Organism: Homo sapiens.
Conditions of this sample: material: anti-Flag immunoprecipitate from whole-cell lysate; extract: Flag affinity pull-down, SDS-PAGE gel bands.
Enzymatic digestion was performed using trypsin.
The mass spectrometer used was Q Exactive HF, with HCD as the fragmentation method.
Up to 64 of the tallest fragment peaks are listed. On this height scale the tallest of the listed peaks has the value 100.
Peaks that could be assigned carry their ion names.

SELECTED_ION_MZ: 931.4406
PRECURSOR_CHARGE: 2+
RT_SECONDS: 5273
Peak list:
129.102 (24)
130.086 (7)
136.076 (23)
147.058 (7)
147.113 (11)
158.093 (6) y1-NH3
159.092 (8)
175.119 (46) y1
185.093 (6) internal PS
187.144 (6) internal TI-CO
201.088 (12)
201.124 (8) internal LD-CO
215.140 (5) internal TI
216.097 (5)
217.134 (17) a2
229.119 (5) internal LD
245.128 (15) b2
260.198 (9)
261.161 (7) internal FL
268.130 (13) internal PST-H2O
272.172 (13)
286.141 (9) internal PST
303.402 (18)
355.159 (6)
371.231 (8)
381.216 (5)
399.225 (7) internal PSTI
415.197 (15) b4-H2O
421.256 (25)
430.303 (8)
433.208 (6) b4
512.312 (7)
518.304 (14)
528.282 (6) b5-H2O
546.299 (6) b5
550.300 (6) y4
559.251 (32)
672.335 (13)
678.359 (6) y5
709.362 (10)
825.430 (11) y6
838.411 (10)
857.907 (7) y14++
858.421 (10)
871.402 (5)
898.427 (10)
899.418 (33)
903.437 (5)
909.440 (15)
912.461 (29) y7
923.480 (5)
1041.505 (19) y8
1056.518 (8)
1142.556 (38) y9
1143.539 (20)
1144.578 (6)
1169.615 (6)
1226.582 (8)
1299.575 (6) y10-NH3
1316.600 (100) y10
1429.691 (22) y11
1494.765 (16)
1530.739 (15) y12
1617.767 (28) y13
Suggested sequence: FPSTIC(+71.04)TESFQFLDR
Confidence in the match: 99%
Molecular formula: C84H124N20O26S; Calculated mass: 1860.8716 Da; Species: Homo sapiens; Observed mass: 1860.867 Da; Residues the ladder does not order: F12-D14